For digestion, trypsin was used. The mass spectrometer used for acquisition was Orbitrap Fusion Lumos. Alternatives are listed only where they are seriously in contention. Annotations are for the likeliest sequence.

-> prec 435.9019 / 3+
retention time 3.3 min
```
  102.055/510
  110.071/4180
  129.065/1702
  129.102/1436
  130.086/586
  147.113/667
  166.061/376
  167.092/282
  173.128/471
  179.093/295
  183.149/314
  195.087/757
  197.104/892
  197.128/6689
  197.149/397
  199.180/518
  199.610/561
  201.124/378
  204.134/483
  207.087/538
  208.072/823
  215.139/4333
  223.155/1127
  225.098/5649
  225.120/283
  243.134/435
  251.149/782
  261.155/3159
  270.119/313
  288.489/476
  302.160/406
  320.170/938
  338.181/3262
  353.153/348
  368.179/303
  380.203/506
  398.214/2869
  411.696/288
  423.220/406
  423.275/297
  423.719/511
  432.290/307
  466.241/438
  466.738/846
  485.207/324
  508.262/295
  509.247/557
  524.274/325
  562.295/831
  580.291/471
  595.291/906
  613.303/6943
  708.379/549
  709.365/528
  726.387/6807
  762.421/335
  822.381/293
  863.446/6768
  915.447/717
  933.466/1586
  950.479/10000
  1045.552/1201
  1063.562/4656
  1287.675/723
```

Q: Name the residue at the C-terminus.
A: K, lysine.

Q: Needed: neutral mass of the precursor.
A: 1304.684 Da, where the mass equals 3 times (m/z − 1.00728).

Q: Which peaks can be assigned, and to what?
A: {"147.113": "y1", "204.134": "y2", "261.155": "y3", "398.214": "y4", "199.610": "y4^2", "613.303": "y6", "726.387": "y7", "863.446": "y8", "950.479": "y9", "1063.562": "y10", "243.134": "b2", "580.291": "b11^2", "129.102": "y1-H2O", "130.086": "y1-NH3", "380.203": "y4-H2O", "509.247": "y5-NH3", "595.291": "y6-H2O", "708.379": "y7-H2O", "709.365": "y7-NH3", "423.220": "y8-H2O^2", "466.738": "y9-H2O^2", "225.120": "b2-H2O", "562.295": "b5-H2O", "102.055": "a1", "215.139": "a2", "167.092": "internal HG-CO", "173.128": "internal IS-CO", "195.087": "internal HG", "197.104": "internal SH-CO", "201.124": "internal IS", "207.087": "internal SH-H2O", "223.155": "internal HI-CO", "225.098": "internal SH", "251.149": "internal HI", "320.170": "internal ISH-H2O", "338.181": "internal ISH", "353.153": "internal SQH", "466.241": "internal HISQ", "110.071": "immonium H"}

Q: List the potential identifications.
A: EIISHISQHGGK, probability 99%

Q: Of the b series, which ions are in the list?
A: b2 and b11.

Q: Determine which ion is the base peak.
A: Ion y9 is the peak at m/z 950.479: the last 9 residues (SHISQHGGK), charge 1+.

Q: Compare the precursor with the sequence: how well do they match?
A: Error +0.1 ppm vs. calculated m/z 435.9018.

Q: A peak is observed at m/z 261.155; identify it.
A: At m/z 261.155 the ion is y3, which denotes the last 3 residues (GGK), charge 1+.